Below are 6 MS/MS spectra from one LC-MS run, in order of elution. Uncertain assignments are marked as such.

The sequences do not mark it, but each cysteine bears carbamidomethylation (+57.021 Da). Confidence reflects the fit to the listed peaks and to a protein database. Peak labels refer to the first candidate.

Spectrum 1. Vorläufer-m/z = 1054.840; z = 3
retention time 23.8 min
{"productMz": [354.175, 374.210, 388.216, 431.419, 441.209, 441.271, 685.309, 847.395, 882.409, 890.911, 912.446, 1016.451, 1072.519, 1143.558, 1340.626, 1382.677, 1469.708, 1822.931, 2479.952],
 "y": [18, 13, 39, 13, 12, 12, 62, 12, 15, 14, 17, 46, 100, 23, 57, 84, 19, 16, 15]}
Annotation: {"388.216": "y4", "1072.519": "y11", "1143.558": "y12", "1382.677": "y15", "1469.708": "y16", "1016.451": "b9", "1340.626": "b12", "847.395": "b15^2", "890.911": "b16^2", "882.409": "b16-NH3^2", "354.175": "internal QPQ", "441.209": "internal PQQS"}
Candidates, best first:
* [+42.0106]-MEEGGRDKAPVQPQQSPAAAPGGTDEKPSGK (tentative, 60%)
* something unlisted (tentative, 40%)

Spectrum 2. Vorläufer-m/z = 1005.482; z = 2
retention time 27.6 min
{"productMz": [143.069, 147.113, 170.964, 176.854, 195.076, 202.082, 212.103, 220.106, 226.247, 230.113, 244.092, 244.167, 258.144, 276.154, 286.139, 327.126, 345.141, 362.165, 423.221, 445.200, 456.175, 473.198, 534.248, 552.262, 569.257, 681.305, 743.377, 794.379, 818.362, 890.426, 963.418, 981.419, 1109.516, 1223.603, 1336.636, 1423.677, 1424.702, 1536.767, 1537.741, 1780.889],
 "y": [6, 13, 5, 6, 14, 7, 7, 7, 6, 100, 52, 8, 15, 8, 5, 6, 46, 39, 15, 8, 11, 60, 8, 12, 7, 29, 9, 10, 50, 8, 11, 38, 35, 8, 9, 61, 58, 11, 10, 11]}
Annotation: {"147.113": "y1", "276.154": "y2", "423.221": "y3", "552.262": "y4", "681.305": "y5", "818.362": "y6", "981.419": "y7", "1109.516": "y8", "1336.636": "y10", "1423.677": "y11", "1536.767": "y12", "890.426": "y14^2", "230.113": "b2", "345.141": "b3", "473.198": "b4", "258.144": "y2-H2O", "534.248": "y4-H2O", "963.418": "y7-H2O", "212.103": "b2-H2O", "327.126": "b3-H2O", "456.175": "b4-NH3", "569.257": "b5-NH3", "445.200": "a4", "202.082": "internal SN", "244.092": "internal QD"}
Candidates, best first:
* TQDQISNIKYHEEFEK with an M+1 precursor (fairly confident, 90%)
Modified residues: none
Chemical formula: C88H133N23O31
Intensity explained: 76%
Protein's organism: Homo sapiens
Stretches of unproven order: T1-Q2, N7-I8

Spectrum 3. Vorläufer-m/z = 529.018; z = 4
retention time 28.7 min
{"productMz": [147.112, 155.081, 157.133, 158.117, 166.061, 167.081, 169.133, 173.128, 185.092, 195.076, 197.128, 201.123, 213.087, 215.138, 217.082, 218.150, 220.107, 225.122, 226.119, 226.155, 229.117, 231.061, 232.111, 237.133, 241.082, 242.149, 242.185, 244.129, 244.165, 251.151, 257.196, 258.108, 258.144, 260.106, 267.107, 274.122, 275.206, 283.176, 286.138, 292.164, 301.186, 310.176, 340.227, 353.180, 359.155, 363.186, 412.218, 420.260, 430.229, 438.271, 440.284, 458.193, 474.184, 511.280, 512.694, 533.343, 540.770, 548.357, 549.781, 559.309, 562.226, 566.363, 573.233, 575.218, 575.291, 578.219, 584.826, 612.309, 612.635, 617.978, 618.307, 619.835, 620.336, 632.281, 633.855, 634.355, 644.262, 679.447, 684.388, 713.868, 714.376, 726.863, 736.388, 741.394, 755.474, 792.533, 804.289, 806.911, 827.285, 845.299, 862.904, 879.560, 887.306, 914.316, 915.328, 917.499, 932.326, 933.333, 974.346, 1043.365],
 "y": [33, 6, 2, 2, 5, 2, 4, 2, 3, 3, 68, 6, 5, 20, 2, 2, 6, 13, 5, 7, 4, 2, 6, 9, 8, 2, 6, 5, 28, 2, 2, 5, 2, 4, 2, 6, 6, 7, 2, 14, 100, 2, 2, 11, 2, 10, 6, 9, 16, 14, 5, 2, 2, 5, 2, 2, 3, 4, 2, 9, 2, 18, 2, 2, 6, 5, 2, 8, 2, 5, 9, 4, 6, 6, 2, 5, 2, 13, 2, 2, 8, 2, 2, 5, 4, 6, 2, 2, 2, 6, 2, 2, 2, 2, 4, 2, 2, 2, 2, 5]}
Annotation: {"147.112": "y1", "275.206": "y2", "438.271": "y3", "566.363": "y4", "679.447": "y5", "340.227": "y5^2", "792.533": "y6", "879.560": "y7", "440.284": "y7^2", "619.835": "y10^2", "741.394": "y12^2", "806.911": "y13^2", "257.196": "y2-H2O", "420.260": "y3-H2O", "548.357": "y4-H2O", "225.122": "b2-H2O", "353.180": "b3-H2O", "215.138": "a2", "359.155": "internal DKD", "474.184": "internal DKDD", "533.343": "internal IKYK", "620.336": "y10^2 13C"}
Candidates, best first:
* ELQEMDKDDESLIKYKK with an M+1 precursor (fairly confident, 90%)
Modified residues: none
Chemical formula: C91H150N22O33S
Intensity explained: 26%
Protein's organism: Homo sapiens
Stretches of unproven order: E1-E4, D6-K7, D8-E10

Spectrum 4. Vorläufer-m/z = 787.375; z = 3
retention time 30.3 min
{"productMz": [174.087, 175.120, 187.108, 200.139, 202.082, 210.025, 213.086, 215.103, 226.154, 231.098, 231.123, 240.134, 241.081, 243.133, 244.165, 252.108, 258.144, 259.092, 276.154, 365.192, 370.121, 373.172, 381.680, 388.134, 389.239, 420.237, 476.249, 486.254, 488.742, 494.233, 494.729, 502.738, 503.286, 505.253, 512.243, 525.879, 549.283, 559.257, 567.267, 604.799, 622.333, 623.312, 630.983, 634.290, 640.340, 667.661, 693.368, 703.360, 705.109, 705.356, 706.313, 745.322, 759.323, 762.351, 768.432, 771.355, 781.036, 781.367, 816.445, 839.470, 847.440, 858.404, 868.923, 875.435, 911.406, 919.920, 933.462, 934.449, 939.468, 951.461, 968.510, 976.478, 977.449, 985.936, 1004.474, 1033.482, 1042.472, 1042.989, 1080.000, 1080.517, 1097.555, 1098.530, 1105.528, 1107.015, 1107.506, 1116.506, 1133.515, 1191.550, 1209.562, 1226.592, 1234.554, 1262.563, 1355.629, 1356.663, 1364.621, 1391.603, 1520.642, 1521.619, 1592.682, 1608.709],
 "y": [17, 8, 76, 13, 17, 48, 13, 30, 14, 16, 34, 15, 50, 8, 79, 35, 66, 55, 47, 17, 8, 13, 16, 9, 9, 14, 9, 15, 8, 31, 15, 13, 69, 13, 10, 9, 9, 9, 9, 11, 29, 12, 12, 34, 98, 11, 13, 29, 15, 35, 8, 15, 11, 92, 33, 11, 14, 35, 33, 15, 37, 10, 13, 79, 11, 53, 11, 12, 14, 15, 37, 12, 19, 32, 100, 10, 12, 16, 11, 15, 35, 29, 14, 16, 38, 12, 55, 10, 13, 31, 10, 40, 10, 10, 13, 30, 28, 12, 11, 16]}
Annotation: {"276.154": "y2", "389.239": "y3", "503.286": "y4", "640.340": "y5", "768.432": "y6", "839.470": "y7", "420.237": "y7^2", "968.510": "y8", "1097.555": "y9", "549.283": "y9^2", "1226.592": "y10", "1355.629": "y11", "202.082": "b2", "505.253": "b4", "634.290": "b5", "762.351": "b6", "381.680": "b6^2", "875.435": "b7", "1004.474": "b8", "502.738": "b8^2", "1133.515": "b9", "567.267": "b9^2", "1262.563": "b10", "1391.603": "b11", "1520.642": "b12", "985.936": "b16^2", "1042.472": "b17^2", "1107.015": "b18^2", "258.144": "y2-H2O", "486.254": "y4-NH3", "622.333": "y5-H2O", "623.312": "y5-NH3", "476.249": "y8-NH3^2", "1080.517": "y9-NH3", "1209.562": "y10-NH3", "604.799": "y10-H2O^2", "745.322": "b6-NH3", "373.172": "b6-NH3^2", "858.404": "b7-NH3", "494.233": "b8-NH3^2", "1116.506": "b9-NH3", "919.920": "b15-H2O^2", "1033.482": "b17-H2O^2", "174.087": "a2", "847.440": "a7", "976.478": "a8", "1105.528": "a9", "781.036": "prec-H2O^3", "781.367": "prec-NH3^3", "200.139": "internal AK", "231.098": "internal EE-CO", "241.081": "internal EE-H2O", "243.133": "internal LE", "252.108": "internal HN", "259.092": "internal EE", "365.192": "internal HNL", "370.121": "internal EEE-H2O", "388.134": "internal EEE"}
Candidates, best first:
* NSFREQLEEEEEAKHNLEK with an M+1 precursor (fairly confident, 90%)
Modified residues: none
Chemical formula: C99H155N29O38
Intensity explained: 67%
Protein's organism: Homo sapiens
Stretches of unproven order: N1-S2, F3-R4

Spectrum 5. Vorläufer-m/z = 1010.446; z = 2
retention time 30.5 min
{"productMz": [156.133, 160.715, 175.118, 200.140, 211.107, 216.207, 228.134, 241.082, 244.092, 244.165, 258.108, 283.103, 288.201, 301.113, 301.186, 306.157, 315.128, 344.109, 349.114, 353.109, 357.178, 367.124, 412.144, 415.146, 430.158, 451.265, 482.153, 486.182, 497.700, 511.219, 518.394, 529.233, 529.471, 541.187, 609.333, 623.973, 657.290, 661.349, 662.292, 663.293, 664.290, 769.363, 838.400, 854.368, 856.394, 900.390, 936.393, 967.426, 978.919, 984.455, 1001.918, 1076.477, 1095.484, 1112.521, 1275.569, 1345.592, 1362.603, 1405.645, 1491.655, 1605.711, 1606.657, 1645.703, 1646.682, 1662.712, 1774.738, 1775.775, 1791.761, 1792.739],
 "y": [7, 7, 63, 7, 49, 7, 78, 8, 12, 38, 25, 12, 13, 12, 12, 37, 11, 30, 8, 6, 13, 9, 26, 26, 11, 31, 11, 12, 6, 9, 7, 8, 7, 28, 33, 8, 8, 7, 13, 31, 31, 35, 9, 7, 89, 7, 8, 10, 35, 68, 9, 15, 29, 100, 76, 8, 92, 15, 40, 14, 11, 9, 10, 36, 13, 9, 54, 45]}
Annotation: {"175.118": "y1", "288.201": "y2", "451.265": "y3", "609.333": "y5", "769.363": "y6", "856.394": "y7", "984.455": "y8", "1112.521": "y9", "1275.569": "y10", "1362.603": "y11", "1491.655": "y12", "1605.711": "y13", "1662.712": "y14", "1791.761": "y15", "228.134": "b2", "357.178": "b3", "657.290": "b6", "838.400": "y7-H2O", "967.426": "y8-NH3", "1095.484": "y9-NH3", "1345.592": "y11-NH3", "1645.703": "y14-NH3", "1774.738": "y15-NH3", "211.107": "b2-NH3", "511.219": "b5-NH3", "200.140": "a2", "244.092": "internal NE", "258.108": "internal QE", "283.103": "internal EGN-H2O", "301.113": "internal EGN", "315.128": "internal QEG", "430.158": "internal EGNE"}
Candidates, best first:
* VQEGNESYQQSCGTYLR with an M+1 precursor (fairly confident, 90%)
Modified residues: only the fixed ones
Chemical formula: C83H127N25O32S
Intensity explained: 66%
Protein's organism: Homo sapiens
Stretches of unproven order: V1-Q2, G13-T14

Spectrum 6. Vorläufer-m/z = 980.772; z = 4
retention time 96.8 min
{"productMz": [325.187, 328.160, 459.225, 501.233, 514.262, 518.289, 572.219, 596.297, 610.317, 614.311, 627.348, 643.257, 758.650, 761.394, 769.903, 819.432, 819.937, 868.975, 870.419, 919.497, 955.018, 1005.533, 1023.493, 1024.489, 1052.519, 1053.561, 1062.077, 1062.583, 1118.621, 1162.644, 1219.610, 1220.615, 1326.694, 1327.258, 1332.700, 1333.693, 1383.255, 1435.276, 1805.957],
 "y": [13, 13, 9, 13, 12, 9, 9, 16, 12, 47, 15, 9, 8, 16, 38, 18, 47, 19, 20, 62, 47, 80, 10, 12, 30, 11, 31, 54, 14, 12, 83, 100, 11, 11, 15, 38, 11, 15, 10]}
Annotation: {"769.903": "y13^2", "819.432": "y14^2", "868.975": "y15^2", "919.497": "y16^2", "955.018": "y17^2", "1005.533": "y18^2", "1062.077": "y19^2", "1118.621": "y20^2", "501.233": "b6", "614.311": "b7", "514.262": "y8-NH3^2", "1326.694": "y11-H2O", "761.394": "y13-NH3^2", "1053.561": "y19-NH3^2", "596.297": "b7-H2O", "1062.583": "y19^2 13C"}
Candidates, best first:
* VGSAADIPIN[+0.9840]ISETDLSLLTATVVPPSGREEPCLLKR (leaning, 70%)
* VGSAADIPINISETDLSLLTATVVPPSGREEPCLLKR with an M+1 precursor (doubtful, 20%)
Protein's organism: Homo sapiens

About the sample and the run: The sample comes from Homo sapiens. Sample details: clinical group: rheumatoid arthritis; material: CD19+ B cells; method: LC-MS/MS Q Exactive. Proteolysis was carried out with trypsin. MS2 fragmentation method: HCD.